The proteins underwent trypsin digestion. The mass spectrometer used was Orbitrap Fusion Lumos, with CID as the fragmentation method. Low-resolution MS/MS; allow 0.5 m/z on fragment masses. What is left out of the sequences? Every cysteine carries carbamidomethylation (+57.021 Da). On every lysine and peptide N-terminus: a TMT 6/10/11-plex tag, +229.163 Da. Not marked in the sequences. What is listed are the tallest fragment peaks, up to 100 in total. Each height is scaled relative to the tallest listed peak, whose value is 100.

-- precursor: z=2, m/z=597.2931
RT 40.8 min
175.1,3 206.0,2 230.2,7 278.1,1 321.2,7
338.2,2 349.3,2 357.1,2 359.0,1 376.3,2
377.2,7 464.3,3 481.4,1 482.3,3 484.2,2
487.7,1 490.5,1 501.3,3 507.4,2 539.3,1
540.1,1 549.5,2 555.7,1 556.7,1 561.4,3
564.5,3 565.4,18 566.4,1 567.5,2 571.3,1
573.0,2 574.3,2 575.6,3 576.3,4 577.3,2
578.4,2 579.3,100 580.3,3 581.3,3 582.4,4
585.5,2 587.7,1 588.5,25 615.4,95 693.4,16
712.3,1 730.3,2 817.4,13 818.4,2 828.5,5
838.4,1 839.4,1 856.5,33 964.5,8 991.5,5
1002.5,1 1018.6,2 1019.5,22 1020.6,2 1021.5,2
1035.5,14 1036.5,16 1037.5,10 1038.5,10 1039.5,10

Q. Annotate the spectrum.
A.
b3: 579.3
y4: 615.4
b5: 856.5
p-18^2: 588.5
b6: 1019.5
b4: 693.4
y6: 817.4
b1: 377.2
y2-17: 321.2
a5: 828.5
a6: 991.5
y1: 175.1
b3+i: 580.3
y3: 501.3
b2: 464.3
b3-18: 561.4
a1: 349.3
y2: 338.2
y6+i: 818.4
b6+i: 1020.6

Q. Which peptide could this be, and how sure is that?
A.
1. FSDNYYR [almost certain]

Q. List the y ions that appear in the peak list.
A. y1, y2, y3, y4 and y6.